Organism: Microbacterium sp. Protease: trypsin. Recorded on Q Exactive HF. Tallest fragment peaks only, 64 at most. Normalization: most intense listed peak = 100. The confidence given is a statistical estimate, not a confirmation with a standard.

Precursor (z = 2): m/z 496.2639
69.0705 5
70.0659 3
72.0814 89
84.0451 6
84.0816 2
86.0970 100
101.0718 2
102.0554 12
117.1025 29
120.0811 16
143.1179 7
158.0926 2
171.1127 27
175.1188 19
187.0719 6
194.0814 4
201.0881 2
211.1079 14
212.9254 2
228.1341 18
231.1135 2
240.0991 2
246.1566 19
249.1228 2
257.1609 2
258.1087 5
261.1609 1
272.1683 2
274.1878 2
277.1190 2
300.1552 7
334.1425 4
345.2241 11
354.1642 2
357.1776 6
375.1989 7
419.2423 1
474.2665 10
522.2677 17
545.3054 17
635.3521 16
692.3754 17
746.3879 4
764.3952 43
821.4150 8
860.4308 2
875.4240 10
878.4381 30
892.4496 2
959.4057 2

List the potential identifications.
IGEFAEAVR [0.99]

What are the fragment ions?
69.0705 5 unknown
70.0659 3 unknown
72.0814 89 imm V
84.0451 6 imm E-18
84.0816 2 unknown
86.0970 100 imm L/I
101.0718 2 unknown
102.0554 12 imm E
117.1025 29 unknown
120.0811 16 imm F
143.1179 7 a_2
158.0926 2 y_1-17
171.1127 27 b_2
175.1188 19 y_1
187.0719 6 int GE
194.0814 4 unknown
201.0881 2 int AE
211.1079 14 unknown
212.9254 2 unknown
228.1341 18 unknown
231.1135 2 unknown
240.0991 2 unknown
246.1566 19 unknown
249.1228 2 int EF-28
257.1609 2 y_2-17
258.1087 5 unknown
261.1609 1 unknown
272.1683 2 unknown
274.1878 2 y_2
277.1190 2 int EF
300.1552 7 b_3
334.1425 4 int GEF
345.2241 11 y_3
354.1642 2 unknown
357.1776 6 unknown
375.1989 7 unknown
419.2423 1 unknown
474.2665 10 y_4
522.2677 17 unknown
545.3054 17 y_5
635.3521 16 unknown
692.3754 17 y_6
746.3879 4 unknown
764.3952 43 unknown
821.4150 8 y_7
860.4308 2 y_8-18
875.4240 10 unknown
878.4381 30 y_8
892.4496 2 unknown
959.4057 2 unknown
Another precursor seems to contribute: VQELFEAR [z=2] - 228.13 b_2, 246.16 y_2, 357.18 b_3, 375.20 y_3, 522.27 y_4, 635.35 y_5, 764.40 y_6, 892.45 y_7